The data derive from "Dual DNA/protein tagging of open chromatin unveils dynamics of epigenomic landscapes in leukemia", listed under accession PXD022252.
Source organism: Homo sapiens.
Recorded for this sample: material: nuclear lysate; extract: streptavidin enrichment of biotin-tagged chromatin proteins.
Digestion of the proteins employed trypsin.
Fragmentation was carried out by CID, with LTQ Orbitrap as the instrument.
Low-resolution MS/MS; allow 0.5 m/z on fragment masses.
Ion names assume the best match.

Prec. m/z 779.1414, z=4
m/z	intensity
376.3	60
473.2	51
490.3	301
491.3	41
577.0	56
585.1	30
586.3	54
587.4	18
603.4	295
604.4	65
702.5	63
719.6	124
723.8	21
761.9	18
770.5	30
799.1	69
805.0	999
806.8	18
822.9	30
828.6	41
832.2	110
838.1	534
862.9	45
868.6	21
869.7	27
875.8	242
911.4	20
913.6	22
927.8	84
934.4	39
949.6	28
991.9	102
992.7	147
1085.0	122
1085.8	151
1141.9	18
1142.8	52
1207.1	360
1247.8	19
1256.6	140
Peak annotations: y1 at 376.3, y2 at 490.3, y3 at 603.4, y4 at 702.5, b10²⁺ at 719.6, b13²⁺ at 862.9, b14²⁺ at 927.8, b15²⁺ at 991.9, b16²⁺ at 1085.0, y3-NH3 at 586.3, b12²⁺ or b18³⁺ at 805.0, y2 M+1 at 491.3, y3-NH3 M+1 at 587.4, y3 M+1 at 604.4
Candidate: [TMT6plex]-SMDLSEYIIRGDDEEWNEVLNK[TMT6plex], confident
Intensity explained: 51%
Bonds covered: 9 of 21
Residues the ladder does not order: S1-R10, G11-D13, N17-E18